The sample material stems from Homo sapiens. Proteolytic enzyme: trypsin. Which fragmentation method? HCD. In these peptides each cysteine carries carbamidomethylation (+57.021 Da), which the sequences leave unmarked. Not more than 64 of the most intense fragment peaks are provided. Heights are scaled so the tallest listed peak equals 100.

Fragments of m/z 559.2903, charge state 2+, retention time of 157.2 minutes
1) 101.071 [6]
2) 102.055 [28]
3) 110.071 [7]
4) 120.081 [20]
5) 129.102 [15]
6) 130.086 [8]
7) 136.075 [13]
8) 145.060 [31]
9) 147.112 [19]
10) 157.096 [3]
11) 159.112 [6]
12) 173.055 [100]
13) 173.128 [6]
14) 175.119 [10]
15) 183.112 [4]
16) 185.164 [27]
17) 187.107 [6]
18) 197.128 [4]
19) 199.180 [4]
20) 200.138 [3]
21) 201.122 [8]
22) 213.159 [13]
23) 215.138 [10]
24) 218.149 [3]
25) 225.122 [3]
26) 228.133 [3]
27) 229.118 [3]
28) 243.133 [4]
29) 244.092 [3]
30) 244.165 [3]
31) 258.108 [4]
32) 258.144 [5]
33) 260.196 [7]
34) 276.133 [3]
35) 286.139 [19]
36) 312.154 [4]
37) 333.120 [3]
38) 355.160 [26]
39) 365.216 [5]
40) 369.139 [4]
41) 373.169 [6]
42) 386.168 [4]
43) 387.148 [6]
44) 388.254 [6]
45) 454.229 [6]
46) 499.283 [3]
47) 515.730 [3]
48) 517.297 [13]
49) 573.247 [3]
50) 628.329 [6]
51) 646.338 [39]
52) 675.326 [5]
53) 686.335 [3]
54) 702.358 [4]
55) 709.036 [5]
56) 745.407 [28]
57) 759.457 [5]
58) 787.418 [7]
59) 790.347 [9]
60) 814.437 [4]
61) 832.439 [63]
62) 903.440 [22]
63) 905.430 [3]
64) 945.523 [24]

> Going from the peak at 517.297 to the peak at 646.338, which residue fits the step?
Peak-to-peak difference 129.041; matches glutamate (E), residue mass 129.043.

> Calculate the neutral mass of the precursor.
The value is 1116.566 Da, the product of (m/z − 1.00728) and 2.

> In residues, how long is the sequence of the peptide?
The peptide is 9 residues long.

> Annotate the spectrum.
147.112 = y1; 260.196 = y2; 388.254 = y3; 517.297 = y4; 646.338 = y5; 745.407 = y6; 832.439 = y7; 945.523 = y8; 173.055 = b1; 286.139 = b2; 373.169 = b3; 129.102 = y1-18; 130.086 = y1-17; 499.283 = y4-18; 628.329 = y5-18; 355.160 = b3-18; 454.229 = b4-18; 145.060 = a1; 258.144 = a2; 159.112 = internal-SV-28; 173.128 = internal-LS-28; 183.112 = internal-LS-18; 187.107 = internal-SV; 201.122 = internal-LS; 229.118 = internal-VE; 258.108 = internal-EQ; 369.139 = internal-EEQ-18; 387.148 = internal-EEQ; 101.071 = immonium Q; 102.055 = immonium E

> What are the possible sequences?
[+43.0058]-ELSVEEQIK
How sure: 99%